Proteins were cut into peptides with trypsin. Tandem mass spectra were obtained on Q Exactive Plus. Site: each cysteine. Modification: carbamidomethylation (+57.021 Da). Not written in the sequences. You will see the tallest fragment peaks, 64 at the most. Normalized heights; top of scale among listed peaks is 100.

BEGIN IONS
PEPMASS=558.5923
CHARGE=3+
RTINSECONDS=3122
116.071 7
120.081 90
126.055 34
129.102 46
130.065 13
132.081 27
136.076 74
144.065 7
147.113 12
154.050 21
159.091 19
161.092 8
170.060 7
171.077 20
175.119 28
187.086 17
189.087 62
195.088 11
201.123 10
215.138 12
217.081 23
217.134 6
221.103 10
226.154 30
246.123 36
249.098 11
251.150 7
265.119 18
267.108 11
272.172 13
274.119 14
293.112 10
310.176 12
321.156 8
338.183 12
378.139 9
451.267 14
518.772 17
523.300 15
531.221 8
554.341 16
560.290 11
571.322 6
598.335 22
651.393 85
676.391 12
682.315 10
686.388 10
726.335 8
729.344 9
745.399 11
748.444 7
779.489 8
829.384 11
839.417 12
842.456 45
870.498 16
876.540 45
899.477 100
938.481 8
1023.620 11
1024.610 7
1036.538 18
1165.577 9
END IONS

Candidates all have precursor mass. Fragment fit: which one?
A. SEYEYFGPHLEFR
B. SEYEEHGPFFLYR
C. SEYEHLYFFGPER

SEYEEHGPFFLYR, listed as B. b and y ions matched to peaks: 4 for A, 12 for B and 4 for C.

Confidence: high, 99%
Fragment annotation:
899.477: y(7)
120.081: imm. F
136.076: imm. Y
189.087: a(2)
842.456: y(6)
175.119: y(1)
217.081: b(2)
598.335: y(4)
265.119: EY-CO internal
1036.538: y(8)
518.772: y(8)²⁺
451.267: y(3)
338.183: y(2)
195.088: HG internal
249.098: EH-H2O internal
267.108: EH internal
745.399: y(5)
293.112: EY internal
729.344: y(11)²⁺
1165.577: y(9)
321.156: y(2)-NH3